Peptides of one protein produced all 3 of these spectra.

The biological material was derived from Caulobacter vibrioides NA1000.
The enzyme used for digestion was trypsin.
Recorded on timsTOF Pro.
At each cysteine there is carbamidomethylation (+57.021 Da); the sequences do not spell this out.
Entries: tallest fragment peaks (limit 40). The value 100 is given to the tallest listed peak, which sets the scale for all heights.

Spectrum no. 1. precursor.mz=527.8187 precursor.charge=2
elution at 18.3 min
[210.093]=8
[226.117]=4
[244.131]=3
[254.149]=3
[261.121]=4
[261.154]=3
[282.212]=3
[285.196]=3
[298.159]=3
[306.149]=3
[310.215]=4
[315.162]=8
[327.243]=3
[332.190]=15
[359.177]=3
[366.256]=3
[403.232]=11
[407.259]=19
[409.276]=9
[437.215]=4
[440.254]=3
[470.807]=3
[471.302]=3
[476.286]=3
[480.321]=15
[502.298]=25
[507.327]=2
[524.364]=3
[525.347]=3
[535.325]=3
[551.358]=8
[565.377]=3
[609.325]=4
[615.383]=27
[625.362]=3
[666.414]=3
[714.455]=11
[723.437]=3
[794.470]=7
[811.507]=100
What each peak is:
* 261.154 = y2
* 332.190 = y3
* 403.232 = y4
* 502.298 = y5
* 615.383 = y6
* 714.455 = y7
* 811.507 = y8
* 244.131 = b2
* 440.254 = b4
* 723.437 = b7
* 794.470 = b8
* 315.162 = y3-NH3
* 226.117 = b2-H2O
* 535.325 = b5-H2O
* 310.215 = internal PVI
* 480.321 = internal PVIVA
* 551.358 = internal PVIVAA
Sequence: DKPVIVAANK
Assignment confidence: 99%
Next best: none in contention

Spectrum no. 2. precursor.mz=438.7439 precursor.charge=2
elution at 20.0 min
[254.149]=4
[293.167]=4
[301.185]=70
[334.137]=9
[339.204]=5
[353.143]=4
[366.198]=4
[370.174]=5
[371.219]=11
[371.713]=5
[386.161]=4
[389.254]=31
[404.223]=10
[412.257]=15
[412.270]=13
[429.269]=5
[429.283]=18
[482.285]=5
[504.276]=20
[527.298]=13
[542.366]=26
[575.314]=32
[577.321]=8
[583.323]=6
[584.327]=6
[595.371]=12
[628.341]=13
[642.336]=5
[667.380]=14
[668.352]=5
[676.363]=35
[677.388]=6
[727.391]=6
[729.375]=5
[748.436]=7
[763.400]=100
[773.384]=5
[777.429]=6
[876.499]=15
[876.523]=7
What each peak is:
* 389.254 = y3
* 504.276 = y4
* 575.314 = y5
* 676.363 = y6
* 763.400 = y7
Sequence: LSTADTIR
Assignment confidence: 99%
Next best: none in contention

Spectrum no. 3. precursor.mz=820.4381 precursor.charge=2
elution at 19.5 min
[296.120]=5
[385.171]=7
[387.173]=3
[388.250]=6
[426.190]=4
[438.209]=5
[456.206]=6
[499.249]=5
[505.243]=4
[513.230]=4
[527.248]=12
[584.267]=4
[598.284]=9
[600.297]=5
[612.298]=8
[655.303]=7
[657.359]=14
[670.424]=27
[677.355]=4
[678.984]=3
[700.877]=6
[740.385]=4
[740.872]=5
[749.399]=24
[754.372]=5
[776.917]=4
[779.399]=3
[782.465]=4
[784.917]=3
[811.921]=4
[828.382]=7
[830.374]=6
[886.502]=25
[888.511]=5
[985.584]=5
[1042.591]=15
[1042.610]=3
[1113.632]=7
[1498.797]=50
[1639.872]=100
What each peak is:
* 388.250 = y4
* 670.424 = y7
* 886.502 = y9
* 985.584 = y10
* 1042.591 = y11
* 1113.632 = y12
* 657.359 = y14^2+
* 700.877 = y15^2+
* 749.399 = y16^2+
* 784.917 = y17^2+
* 456.206 = b5
* 527.248 = b6
* 598.284 = b7
* 655.303 = b8
* 754.372 = b9
* 740.385 = y16-H2O^2+
* 499.249 = a6
* 811.921 = precursor-NH3^2+
* 1639.872 = precursor
* 385.171 = internal APSE
* 513.230 = internal PSEAAG
Sequence: AAPSEAAGVSEPGKAAVK
Assignment confidence: 99%
Next best: none in contention

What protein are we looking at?
GTPase Der (der, A0A0H3CA55).

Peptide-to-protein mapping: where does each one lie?
DKPVIVAANK (111-120), LSTADTIR (249-256), AAPSEAAGVSEPGKAAVK (516-533).

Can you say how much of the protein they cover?
36/588 residues (6%).